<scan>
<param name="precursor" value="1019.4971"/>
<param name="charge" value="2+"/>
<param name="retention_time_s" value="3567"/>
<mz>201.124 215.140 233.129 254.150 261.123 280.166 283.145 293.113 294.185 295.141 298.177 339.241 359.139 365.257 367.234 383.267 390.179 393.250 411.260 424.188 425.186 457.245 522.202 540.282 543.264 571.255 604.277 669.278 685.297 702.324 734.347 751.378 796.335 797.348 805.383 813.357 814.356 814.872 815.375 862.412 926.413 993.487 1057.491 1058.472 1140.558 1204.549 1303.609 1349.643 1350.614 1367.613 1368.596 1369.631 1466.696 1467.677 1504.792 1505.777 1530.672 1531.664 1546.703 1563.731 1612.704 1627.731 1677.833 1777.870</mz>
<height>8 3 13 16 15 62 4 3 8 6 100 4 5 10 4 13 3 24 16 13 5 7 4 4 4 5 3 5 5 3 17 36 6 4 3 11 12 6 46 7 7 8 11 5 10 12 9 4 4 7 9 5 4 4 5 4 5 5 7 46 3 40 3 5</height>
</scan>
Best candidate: PVTLPYYFNQPNM[+15.9949]YFK (confident)
Modified residues: oxidation on M13
Formula: C99H136N20O25S
Calculated monoisotopic mass: 2036.9706 Da
Protein: Arylphorin (LOC113516268, Q24995)
Taxon: Galleria mellonella
Precursor neutral mass: 2036.980 Da
Order taken from the database: P1-T3, N9-Q10, P11-N12, F15-K16
Assigned peaks: 294.185 [y2], 457.245 [y3], 604.277 [y4], 815.375 [y6], 1057.491 [y8], 1204.549 [y9], 1367.613 [y10], 1530.672 [y11], 1627.731 [y12], 298.177 [b3], 411.260 [b4], 540.282 [y4-CH4SO], 751.378 [y6-CH4SO], 926.413 [y7-NH3], 993.487 [y8-CH4SO], 1303.609 [y10-CH4SO], 1777.870 [y14-CH4SO], 280.166 [b3-H2O], 393.250 [b4-H2O], 1563.731 [b13-H2O], 383.267 [a4], 201.124 [internal-VT], 215.140 [internal-TL], 233.129 [internal-PY-CO], 261.123 [internal-PY], 359.139 [internal-PNM[+15.9949]], 390.179 [internal-FNQ], 424.188 [internal-PYY], 425.186 [internal-YFN], 522.202 [internal-PNM[+15.9949]Y], 571.255 [internal-PYYF], 685.297 [internal-PYYFN], 813.357 [internal-PYYFNQ], 1531.664 [y11 M+1]

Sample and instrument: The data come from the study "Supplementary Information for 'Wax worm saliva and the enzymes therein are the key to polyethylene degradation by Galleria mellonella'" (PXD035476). Sample organism: Galleria mellonella. The sample: material: saliva; time: larva; medium: beeswax. Enzyme used for proteolysis: trypsin. Recorded on Q Exactive HF.